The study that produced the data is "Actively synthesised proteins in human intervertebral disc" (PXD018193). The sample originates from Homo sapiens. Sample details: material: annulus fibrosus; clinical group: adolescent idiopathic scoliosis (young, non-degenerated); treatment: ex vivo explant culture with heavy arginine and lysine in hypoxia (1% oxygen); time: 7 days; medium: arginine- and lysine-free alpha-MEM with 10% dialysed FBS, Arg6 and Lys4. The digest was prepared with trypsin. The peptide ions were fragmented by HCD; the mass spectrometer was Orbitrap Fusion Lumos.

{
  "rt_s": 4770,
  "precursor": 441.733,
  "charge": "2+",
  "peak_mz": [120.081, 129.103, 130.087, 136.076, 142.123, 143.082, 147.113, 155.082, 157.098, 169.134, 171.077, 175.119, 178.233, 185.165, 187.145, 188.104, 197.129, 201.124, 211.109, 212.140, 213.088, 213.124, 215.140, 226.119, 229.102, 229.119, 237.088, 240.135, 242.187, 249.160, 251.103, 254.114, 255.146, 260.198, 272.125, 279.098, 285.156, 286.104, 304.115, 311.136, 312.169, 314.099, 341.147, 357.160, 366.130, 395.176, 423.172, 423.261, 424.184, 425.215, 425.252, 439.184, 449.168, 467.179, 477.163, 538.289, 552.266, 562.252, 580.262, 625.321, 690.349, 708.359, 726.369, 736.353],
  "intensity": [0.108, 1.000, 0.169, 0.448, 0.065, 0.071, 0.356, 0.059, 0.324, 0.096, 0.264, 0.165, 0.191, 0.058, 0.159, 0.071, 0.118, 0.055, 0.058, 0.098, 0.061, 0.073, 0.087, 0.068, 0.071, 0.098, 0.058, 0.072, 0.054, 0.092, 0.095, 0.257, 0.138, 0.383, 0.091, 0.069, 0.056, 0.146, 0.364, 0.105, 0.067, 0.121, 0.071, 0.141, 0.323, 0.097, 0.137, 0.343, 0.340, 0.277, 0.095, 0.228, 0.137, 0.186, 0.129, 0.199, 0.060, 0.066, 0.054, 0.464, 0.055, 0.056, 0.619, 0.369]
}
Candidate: [Carbamyl]-LTSDYLK
Chance of being right: 90%
Mods: carbamylation on the N-terminus
Formula: C39H63N9O14
Calculated mass: 881.4494 Da
Backbone bonds with an ion: 6 of 6
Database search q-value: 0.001
Source protein: Hyaluronan and proteoglycan link protein 1 (HAPLN1, P10915)
Species: Homo sapiens
Precursor neutral mass: 881.451 Da
Residues the ladder does not order: none
Explained peaks: 129.103 [a1] | 130.087 [y1-NH3] | 136.076 [Y immonium] | 147.113 [y1] | 157.098 [b1] | 240.135 [b2-H2O] | 242.187 [y2-H2O] | 251.103 [int. DY-CO] | 260.198 [y2] | 279.098 [int. DY] | 286.104 [int. TSD-H2O] | 304.115 [int. TSD] | 366.130 [int. SDY] | 423.261 [y3] | 467.179 [int. TSDY] | 538.289 [y4] | 625.321 [y5] | 708.359 [y6-H2O] | 726.369 [y6] | 736.353 [b6]